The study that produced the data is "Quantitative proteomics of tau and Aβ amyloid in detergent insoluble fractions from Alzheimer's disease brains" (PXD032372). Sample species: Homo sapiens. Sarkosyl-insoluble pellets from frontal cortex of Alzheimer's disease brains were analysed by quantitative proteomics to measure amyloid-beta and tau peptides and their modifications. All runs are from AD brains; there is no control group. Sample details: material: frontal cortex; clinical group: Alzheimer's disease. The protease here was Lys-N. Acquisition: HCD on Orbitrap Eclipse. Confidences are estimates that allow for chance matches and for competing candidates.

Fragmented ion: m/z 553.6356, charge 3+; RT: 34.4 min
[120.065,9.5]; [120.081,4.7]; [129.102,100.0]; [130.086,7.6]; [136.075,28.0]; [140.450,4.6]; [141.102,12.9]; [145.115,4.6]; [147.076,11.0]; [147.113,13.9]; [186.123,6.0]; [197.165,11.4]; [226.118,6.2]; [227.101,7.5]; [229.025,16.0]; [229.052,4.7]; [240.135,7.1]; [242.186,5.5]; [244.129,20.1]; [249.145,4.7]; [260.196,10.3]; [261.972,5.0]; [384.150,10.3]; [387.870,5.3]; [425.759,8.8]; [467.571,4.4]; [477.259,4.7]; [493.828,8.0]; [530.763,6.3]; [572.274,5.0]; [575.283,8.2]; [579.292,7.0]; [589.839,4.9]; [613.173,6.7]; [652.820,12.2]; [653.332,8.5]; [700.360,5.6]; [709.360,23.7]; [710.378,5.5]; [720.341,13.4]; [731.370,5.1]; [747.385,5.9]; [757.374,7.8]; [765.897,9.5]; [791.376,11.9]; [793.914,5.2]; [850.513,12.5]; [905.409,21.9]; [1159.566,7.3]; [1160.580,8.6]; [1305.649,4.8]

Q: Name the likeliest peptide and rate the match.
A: KILGVDKNASEDEIK (0.99)

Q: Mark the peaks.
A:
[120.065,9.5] [?]; [120.081,4.7] [?]; [129.102,100.0] [y1-H2O]; [130.086,7.6] [y1-NH3]; [136.075,28.0] [?]; [140.450,4.6] [?]; [141.102,12.9] [?]; [145.115,4.6] [?]; [147.076,11.0] [?]; [147.113,13.9] [y1]; [186.123,6.0] [?]; [197.165,11.4] [?]; [226.118,6.2] [?]; [227.101,7.5] [?]; [229.025,16.0] [?]; [229.052,4.7] [?]; [240.135,7.1] [?]; [242.186,5.5] [b2]; [244.129,20.1] [?]; [249.145,4.7] [?]; [260.196,10.3] [y2]; [261.972,5.0] [?]; [384.150,10.3] [?]; [387.870,5.3] [?]; [425.759,8.8] [b8-H2O 2+]; [467.571,4.4] [?]; [477.259,4.7] [?]; [493.828,8.0] [?]; [530.763,6.3] [?]; [572.274,5.0] [?]; [575.283,8.2] [?]; [579.292,7.0] [?]; [589.839,4.9] [?]; [613.173,6.7] [?]; [652.820,12.2] [y12 2+]; [653.332,8.5] [?]; [700.360,5.6] [b13 2+]; [709.360,23.7] [y13 2+]; [710.378,5.5] [?]; [720.341,13.4] [y6]; [731.370,5.1] [?]; [747.385,5.9] [?]; [757.374,7.8] [?]; [765.897,9.5] [y14 2+]; [791.376,11.9] [y7]; [793.914,5.2] [?]; [850.513,12.5] [b8-H2O]; [905.409,21.9] [y8]; [1159.566,7.3] [?]; [1160.580,8.6] [?]; [1305.649,4.8] [?]